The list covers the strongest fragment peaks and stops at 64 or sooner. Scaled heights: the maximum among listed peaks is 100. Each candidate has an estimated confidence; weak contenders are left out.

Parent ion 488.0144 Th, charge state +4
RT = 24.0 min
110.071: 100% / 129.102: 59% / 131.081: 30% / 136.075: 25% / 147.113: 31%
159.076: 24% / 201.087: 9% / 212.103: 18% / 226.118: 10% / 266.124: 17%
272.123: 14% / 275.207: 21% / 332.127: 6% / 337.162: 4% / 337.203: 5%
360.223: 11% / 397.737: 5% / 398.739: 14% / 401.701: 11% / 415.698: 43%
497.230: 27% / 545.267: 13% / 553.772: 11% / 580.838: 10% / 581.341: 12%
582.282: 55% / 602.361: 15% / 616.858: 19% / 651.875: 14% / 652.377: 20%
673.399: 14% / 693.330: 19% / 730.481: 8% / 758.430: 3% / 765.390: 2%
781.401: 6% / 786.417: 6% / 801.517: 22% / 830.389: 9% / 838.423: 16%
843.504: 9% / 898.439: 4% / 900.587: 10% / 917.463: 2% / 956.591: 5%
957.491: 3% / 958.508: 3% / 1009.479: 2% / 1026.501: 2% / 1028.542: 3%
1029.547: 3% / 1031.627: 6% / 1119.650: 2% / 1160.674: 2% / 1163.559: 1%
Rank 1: HQAQIDHYLGLANKNVK
ID confidence: confident, 99%
Mods: none
Monoisotopic mass: 1948.0279 Da
Precursor error: +0.3 ppm
Bonds covered: 11 of 16
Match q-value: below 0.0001
Protein match: Reticulon-4 (RTN4, Q9NQC3)
Ion assignments: 110.071: imm H, 129.102: y1-H2O, 136.075: imm Y, 147.113: y1, 266.124: b2, 337.162: b3, 337.203: y6^2+, 360.223: y3, 415.698: b7^2+, 497.230: b8^2+, 553.772: b9^2+, 582.282: b10^2+, 602.361: y5, 673.399: y6, 693.330: b6, 830.389: b7, 843.504: y8, 956.591: y9, 1119.650: y10, 1163.559: b10

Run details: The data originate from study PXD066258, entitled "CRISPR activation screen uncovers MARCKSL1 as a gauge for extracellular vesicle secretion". Species sampled: Homo sapiens. TurboID streptavidin pull-down gel bands; reduction, alkylation, in-gel trypsin digestion. For digestion, trypsin was used. The fragmentation method was HCD.